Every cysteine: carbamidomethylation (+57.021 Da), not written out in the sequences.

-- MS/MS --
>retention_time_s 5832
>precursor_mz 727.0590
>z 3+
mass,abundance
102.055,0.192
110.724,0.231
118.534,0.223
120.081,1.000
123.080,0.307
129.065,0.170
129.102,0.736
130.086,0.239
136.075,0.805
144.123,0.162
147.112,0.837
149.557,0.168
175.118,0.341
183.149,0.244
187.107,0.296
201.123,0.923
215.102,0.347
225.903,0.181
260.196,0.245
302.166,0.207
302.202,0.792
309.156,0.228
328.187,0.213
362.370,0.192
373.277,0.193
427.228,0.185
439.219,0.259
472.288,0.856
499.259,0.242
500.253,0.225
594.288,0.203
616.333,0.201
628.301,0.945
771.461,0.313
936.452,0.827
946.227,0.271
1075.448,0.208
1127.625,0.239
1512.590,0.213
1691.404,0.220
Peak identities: 147.11 y1 +K, 260.20 y2 +L, 373.28 y3 +I, 499.26 b4, 628.30 b5 +E, 936.45 b8 +PPN, 129.10 y1-H2O, 130.09 y1-NH3, 309.16 int PPN, 328.19 int EVV, 102.06 imm. E
Likeliest peptide: NRLDEPPNLTAEEVVEILK
Match confidence: 0.90
Mods: none
Chemical formula: C95H159N25O33
Explained intensity: 33%
Bonds covered: 6 of 18
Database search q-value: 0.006
Residues the ladder does not order: N1-D4, P6-N8, L9-E16

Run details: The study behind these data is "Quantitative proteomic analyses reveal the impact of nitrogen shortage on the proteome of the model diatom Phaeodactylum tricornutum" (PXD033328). organism=Phaeodactylum tricornutum. Recorded for this sample: strain: Pt1 CCMP2561; material: cells; time: 7 days. Enzymatic digestion was performed using trypsin. The spectra come from Q Exactive HF, and fragmentation was by HCD.